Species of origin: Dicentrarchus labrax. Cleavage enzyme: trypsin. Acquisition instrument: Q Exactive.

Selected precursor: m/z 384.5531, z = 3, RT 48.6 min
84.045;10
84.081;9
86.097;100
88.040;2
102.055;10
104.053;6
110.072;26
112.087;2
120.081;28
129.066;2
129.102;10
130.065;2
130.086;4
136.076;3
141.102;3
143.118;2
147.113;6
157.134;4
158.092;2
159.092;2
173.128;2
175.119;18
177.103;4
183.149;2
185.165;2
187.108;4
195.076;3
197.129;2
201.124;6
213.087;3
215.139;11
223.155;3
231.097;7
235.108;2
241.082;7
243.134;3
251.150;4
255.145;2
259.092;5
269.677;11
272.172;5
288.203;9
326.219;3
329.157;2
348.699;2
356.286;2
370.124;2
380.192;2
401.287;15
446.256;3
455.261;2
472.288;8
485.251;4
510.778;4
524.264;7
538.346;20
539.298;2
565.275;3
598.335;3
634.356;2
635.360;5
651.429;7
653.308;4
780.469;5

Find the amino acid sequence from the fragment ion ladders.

The precursor at m/z 384.5531, charge 3+, has a neutral mass of 1150.637 Da.

y ions, from the C-terminus, starting at water plus a proton (19.018):
y1 175.119: +156.101 = R
y2 288.203: +113.084 = L/I
y3 401.287: +113.084 = L/I
y4 538.346: +137.059 = H
y5 651.429: +113.083 = L/I
y6 780.469: +129.040 = E
Difference between MH+ and the last y ion: 371.18 = a stretch that the mass alone does not identify

That gives [371.18]ELHLLR; these steps do not settle the rest. Leu and Ile weigh the same, so both are written L.

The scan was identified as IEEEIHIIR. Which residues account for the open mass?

IEE weighs 371.169, for the gap of 371.18.
The whole peptide comes to 1150.635 Da, against 1150.637 measured.

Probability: 0.99
Identified fragments: imm(E-H2O) (84.045), imm(L/I) (86.097), imm(E) (102.055), imm(H) (110.072), imm(R-NH3) (112.087), y1-NH3+ (158.092), y1+ (175.119), a2+ (215.139), int. IH-CO (223.155), int. EE-CO (231.097), int. EE-H2O (241.082), b2+ (243.134), int. IH (251.150), int. EE (259.092), y4++ (269.677), y2+ (288.203), y5++ (326.219), int. EIH (380.192), y3+ (401.287), y7-H2O++ (446.256), y7++ (455.261), y8-H2O++ (510.778), y4+ (538.346), y5+ (651.429), y6+ (780.469)